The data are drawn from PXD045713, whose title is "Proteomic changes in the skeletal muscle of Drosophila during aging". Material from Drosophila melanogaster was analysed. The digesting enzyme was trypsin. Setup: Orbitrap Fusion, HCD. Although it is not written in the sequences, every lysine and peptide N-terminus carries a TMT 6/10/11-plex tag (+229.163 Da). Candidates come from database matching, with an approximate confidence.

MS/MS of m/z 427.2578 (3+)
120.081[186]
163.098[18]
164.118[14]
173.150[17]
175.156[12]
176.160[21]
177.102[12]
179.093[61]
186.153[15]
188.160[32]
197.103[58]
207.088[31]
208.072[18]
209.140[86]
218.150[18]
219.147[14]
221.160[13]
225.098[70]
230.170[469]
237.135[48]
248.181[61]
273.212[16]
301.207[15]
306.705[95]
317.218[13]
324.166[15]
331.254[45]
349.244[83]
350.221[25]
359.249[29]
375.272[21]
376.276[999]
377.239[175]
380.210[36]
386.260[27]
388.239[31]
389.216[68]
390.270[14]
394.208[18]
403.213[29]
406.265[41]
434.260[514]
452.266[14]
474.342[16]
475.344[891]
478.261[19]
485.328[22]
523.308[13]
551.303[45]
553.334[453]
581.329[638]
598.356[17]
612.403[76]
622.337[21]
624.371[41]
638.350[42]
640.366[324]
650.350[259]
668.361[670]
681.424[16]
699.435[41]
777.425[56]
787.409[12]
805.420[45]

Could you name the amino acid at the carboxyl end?
Lysine (K).

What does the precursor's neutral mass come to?
A neutral mass of 1278.752 Da follows from (m/z − 1.00728) × 3.

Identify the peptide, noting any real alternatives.
FGFSHVK (firm)

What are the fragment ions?
mz,ion
376.276,y1
475.344,y2
612.403,y3
306.705,y3 2+
699.435,y4
350.221,y4 2+
452.266,y6 2+
377.239,b1
434.260,b2
581.329,b3
668.361,b4
805.420,b5
403.213,b5 2+
359.249,y1-NH3
681.424,y4-H2O
650.350,b4-H2O
787.409,b5-H2O
394.208,b5-H2O 2+
349.244,a1
406.265,a2
553.334,a3
640.366,a4
777.425,a5
197.103,internal SH-CO
207.088,internal SH-H2O
209.140,internal HV-CO
225.098,internal SH
237.135,internal HV
324.166,internal SHV
120.081,F immonium
230.170,intact tag

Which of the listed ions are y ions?
y1, y2, y3, y4 and y6.

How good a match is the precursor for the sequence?
Calculation gives m/z 427.2570, hence an error of +2.0 ppm.